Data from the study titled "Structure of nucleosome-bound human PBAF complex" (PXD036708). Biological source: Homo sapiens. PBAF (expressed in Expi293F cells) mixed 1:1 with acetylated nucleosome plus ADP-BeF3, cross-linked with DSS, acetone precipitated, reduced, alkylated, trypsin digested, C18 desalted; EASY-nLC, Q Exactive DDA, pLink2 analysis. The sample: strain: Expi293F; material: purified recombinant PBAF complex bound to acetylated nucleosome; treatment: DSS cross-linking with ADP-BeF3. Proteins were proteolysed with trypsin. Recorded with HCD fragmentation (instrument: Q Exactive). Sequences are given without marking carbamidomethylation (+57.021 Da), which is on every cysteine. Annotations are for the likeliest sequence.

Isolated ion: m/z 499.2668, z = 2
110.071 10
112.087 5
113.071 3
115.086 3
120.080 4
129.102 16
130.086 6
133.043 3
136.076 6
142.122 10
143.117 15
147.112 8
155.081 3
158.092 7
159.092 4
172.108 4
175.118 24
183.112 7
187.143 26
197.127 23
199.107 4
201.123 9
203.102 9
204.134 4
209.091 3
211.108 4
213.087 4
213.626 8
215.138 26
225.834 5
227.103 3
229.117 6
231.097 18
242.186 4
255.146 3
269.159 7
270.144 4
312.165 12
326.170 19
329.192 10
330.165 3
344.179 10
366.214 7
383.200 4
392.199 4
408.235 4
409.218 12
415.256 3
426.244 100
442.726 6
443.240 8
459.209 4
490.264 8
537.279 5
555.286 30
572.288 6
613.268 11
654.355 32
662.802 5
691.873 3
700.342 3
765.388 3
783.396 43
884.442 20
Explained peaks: 112.087 = imm R-NH3, 155.081 = internal-PG, 158.092 = y1-NH3, 175.118 = y1, 187.143 = a2, 197.127 = b2-H2O, 199.107 = internal-EP-CO, 201.123 = internal-EV-CO, 203.102 = internal-TE-CO, 209.091 = internal-EP-H2O, 211.108 = internal-EV-H2O, 213.087 = internal-TE-H2O, 213.626 = y4(2+), 215.138 = b2, 227.103 = internal-EP, 229.117 = internal-EV, 231.097 = internal-TE, 312.165 = y3-NH3, 326.170 = b3-H2O, 329.192 = y3, 330.165 = internal-TEV, 344.179 = b3, 383.200 = y7-H2O(2+), 392.199 = y7(2+), 408.235 = y4-H2O, 409.218 = y4-NH3, 426.244 = y4, 442.726 = y8(2+), 459.209 = internal-TEVE, 490.264 = parent-H2O(2+), 537.279 = y5-H2O, 555.286 = y5, 572.288 = b5, 654.355 = y6, 765.388 = y7-H2O, 783.396 = y7, 884.442 = y8
Match: ITEVEPPGR, 99%
Modified residues: none
Formula: C43H72N12O15
Cleavages seen: 7 of 8
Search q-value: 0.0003
Organism: Homo sapiens
Specificity: one end was not made by the enzyme